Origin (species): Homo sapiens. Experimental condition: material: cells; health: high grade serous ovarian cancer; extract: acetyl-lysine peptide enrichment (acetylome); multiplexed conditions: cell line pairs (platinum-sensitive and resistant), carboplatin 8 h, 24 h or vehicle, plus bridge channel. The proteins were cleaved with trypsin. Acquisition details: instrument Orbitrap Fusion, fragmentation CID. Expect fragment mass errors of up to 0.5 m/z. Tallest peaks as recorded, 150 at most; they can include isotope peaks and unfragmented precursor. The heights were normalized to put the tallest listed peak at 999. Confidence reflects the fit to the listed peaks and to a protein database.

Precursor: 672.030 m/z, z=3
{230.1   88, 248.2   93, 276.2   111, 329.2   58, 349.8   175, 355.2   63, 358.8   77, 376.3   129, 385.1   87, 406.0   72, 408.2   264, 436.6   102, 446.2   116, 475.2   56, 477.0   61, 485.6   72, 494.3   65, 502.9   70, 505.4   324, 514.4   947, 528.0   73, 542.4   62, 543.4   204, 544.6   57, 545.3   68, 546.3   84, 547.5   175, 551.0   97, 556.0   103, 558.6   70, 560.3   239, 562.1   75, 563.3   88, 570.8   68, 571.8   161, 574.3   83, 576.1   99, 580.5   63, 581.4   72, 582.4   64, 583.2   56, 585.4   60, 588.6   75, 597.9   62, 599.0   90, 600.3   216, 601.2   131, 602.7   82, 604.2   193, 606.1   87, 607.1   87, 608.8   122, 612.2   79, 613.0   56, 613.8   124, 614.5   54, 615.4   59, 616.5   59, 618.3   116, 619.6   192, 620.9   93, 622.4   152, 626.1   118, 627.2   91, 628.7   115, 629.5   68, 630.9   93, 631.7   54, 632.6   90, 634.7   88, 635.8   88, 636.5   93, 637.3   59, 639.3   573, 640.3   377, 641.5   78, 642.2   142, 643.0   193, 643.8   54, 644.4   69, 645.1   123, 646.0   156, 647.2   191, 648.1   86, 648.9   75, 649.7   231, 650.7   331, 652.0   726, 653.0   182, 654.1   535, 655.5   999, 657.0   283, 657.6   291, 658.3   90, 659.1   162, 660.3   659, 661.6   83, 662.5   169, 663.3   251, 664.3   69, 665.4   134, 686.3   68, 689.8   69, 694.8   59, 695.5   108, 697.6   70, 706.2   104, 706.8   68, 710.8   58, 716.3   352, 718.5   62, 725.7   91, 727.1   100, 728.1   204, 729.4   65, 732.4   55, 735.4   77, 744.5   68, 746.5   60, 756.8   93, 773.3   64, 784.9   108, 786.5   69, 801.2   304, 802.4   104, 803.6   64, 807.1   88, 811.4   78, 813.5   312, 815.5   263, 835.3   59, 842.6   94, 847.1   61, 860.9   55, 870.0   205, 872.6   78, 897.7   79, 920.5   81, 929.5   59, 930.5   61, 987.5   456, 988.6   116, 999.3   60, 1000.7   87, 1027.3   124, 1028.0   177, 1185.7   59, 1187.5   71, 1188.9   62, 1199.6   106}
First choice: [TMT6plex]-GTGTK[Acetyl]VGDPQELNGITR (0.99)
Mods: a TMT 6/10/11-plex tag on the N-terminus and acetylation on K5
Elemental formula: C82[13C]4H145N24[15N]O30
Calculated mass: 2013.0694 Da
Intensity explained: 20%
Bonds covered: 11 of 16
From protein: Fatty acid synthase (FASN, P49327)
Species: Homo sapiens
Precursor neutral mass: 2013.068 Da
Cleavage: one end was not made by the enzyme
Assignments: 276.2 [y2 +TR] | 446.2 [y4 +GI] | 560.3 [y5 +N] | 930.5 [y8 +QEL] | 514.4 [y9 2+ +P] | 571.8 [y10 2+ +D] | 1199.6 [y11 +G] | 600.3 [y11 2+] | 546.3 [b4] | 716.3 [b5 +K[Acetyl]] | 815.5 [b6 +V] | 872.6 [b7 +G] | 987.5 [b8 +D] | 494.3 [b8 2+] | 728.1 [b12 2+] | 784.9 [b13 2+ +N] | 813.5 [b14 2+ +G] | 870.0 [b15 2+ +I] | 920.5 [b16 2+ +T] | 988.6 [b8 isotope]